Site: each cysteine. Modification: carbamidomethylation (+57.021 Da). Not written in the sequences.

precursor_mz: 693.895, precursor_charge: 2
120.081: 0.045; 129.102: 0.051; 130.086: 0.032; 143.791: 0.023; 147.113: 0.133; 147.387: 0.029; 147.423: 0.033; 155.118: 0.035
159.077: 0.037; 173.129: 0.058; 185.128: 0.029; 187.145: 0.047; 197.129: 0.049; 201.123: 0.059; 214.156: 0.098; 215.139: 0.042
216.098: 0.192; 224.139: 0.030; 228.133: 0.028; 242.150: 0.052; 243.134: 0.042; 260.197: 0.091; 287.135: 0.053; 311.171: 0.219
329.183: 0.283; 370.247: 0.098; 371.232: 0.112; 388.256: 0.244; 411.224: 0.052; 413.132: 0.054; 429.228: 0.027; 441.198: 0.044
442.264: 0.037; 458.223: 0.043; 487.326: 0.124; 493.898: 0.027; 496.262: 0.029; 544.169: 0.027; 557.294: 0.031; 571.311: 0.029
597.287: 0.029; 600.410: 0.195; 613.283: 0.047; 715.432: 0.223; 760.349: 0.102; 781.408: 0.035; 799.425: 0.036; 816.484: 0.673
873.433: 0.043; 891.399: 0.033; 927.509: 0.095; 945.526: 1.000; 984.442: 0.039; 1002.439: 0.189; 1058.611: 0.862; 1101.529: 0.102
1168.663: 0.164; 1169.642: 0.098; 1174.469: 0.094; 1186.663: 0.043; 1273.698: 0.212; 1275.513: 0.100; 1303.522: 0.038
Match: LSQLETDLVQLK
ID confidence: near certain, 99%
PTMs: none | Chemical formula: C61H107N15O21 | Theoretical neutral mass: 1385.7766 Da | Cleavages seen: 11 of 11 | Taxon: Trichoplusia ni | Residues whose order the peaks leave open: none
Ions assigned:
120.081: 0.045 "unassigned"; 129.102: 0.051 "y1-H2O"; 130.086: 0.032 "y1-NH3"; 143.791: 0.023 "unassigned"; 147.113: 0.133 "y1"; 147.387: 0.029 "unassigned"; 147.423: 0.033 "unassigned"; 155.118: 0.035 "unassigned"
159.077: 0.037 "unassigned"; 173.129: 0.058 "a2"; 185.128: 0.029 "unassigned"; 187.145: 0.047 "unassigned"; 197.129: 0.049 "unassigned"; 201.123: 0.059 "b2"; 214.156: 0.098 "int(QL-CO)"; 215.139: 0.042 "int(LE-CO)"
216.098: 0.192 "int(SQ)"; 224.139: 0.030 "unassigned"; 228.133: 0.028 "int(VQ)"; 242.150: 0.052 "int(QL)"; 243.134: 0.042 "int(LE)"; 260.197: 0.091 "y2"; 287.135: 0.053 "unassigned"; 311.171: 0.219 "b3-H2O"
329.183: 0.283 "b3"; 370.247: 0.098 "y3-H2O"; 371.232: 0.112 "y3-NH3"; 388.256: 0.244 "y3"; 411.224: 0.052 "unassigned"; 413.132: 0.054 "unassigned"; 429.228: 0.027 "unassigned"; 441.198: 0.044 "unassigned"
442.264: 0.037 "b4"; 458.223: 0.043 "int(SQLE)"; 487.326: 0.124 "y4"; 493.898: 0.027 "unassigned"; 496.262: 0.029 "unassigned"; 544.169: 0.027 "unassigned"; 557.294: 0.031 "unassigned"; 571.311: 0.029 "b5"
597.287: 0.029 "unassigned"; 600.410: 0.195 "y5"; 613.283: 0.047 "unassigned"; 715.432: 0.223 "y6"; 760.349: 0.102 "unassigned"; 781.408: 0.035 "unassigned"; 799.425: 0.036 "unassigned"; 816.484: 0.673 "y7"
873.433: 0.043 "unassigned"; 891.399: 0.033 "unassigned"; 927.509: 0.095 "y8-H2O"; 945.526: 1.000 "y8"; 984.442: 0.039 "unassigned"; 1002.439: 0.189 "unassigned"; 1058.611: 0.862 "y9"; 1101.529: 0.102 "unassigned"
1168.663: 0.164 "y10-H2O"; 1169.642: 0.098 "y10-NH3"; 1174.469: 0.094 "unassigned"; 1186.663: 0.043 "y10"; 1273.698: 0.212 "y11"; 1275.513: 0.100 "unassigned"; 1303.522: 0.038 "unassigned"

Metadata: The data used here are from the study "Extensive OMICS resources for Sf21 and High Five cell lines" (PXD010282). The study covers Spodoptera frugiperda and Trichoplusia ni. Sample details: strain: High Five; material: cells; extract: tryptic peptides, high pH reversed-phase prefractionated; method: MaxQuant Andromeda peak list, HCD FTMS. The protein sample was treated with trypsin for digestion. Where isotope peaks gave a fragment's charge, it was converted to its singly charged m/z.